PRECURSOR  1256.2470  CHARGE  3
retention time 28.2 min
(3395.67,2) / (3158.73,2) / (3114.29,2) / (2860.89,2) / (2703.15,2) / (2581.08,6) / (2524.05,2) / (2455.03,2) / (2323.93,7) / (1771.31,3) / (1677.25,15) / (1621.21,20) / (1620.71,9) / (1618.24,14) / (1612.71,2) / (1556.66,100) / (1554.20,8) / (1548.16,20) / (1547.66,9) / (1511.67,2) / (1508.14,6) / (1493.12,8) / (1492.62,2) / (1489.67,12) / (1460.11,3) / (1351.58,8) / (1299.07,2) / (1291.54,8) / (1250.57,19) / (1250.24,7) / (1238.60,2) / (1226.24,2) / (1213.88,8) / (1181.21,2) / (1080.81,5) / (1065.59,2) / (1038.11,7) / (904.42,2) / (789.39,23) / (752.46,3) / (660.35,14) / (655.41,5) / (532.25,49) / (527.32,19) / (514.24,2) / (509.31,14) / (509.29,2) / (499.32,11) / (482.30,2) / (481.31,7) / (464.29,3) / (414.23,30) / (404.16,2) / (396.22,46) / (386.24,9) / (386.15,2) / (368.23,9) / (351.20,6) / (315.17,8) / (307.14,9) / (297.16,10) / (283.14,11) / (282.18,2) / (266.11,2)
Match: GGLSVIKPPTDEQQQRPQEEEEEEEDEKPQC(cam)K [90%]
Formula: C155H248N44O63S
Precursor mass error: -2.2 ppm
Bonds covered: 12 of 31
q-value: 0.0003
Protein's organism: Glycine max
Precursor neutral mass: 3765.719 Da
Order not fixed by the main ion series: G1-S4, P9-D11, E12-E22, P29-Q30, C31-K32
Peak annotations: 297.16: b4-H2O | 307.14: y2 | 315.17: b4 | 386.15: internal PQC(cam) | 386.24: a5 | 396.22: b5-H2O | 414.23: b5 | 499.32: a6 | 509.31: b6-H2O | 514.24: y4-H2O | 527.32: b6 | 532.25: y4 | 655.41: b7 | 660.35: y5 | 752.46: b8 | 789.39: y6 | 904.42: y7 | 1065.59: b11 | 1238.60: b22²⁺ | 1250.24: parent-H2O³⁺ | 1250.57: parent-NH3³⁺ | 1291.54: y10 | 1351.58: y21²⁺ | 1489.67: b26²⁺ | 1508.14: y24²⁺ | 1547.66: y25-H2O²⁺ | 1548.16: y25-NH3²⁺ | 1554.20: b27²⁺ | 1556.66: y25²⁺ | 1618.24: b28²⁺ | 1620.71: y26²⁺ | 1621.21: y26²⁺ isotope | 1677.25: y27²⁺

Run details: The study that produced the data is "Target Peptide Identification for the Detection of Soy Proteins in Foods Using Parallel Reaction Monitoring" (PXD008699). The sample analysed here came from Glycine max. The protease used was trypsin. Data were collected with HCD fragmentation on Q Exactive.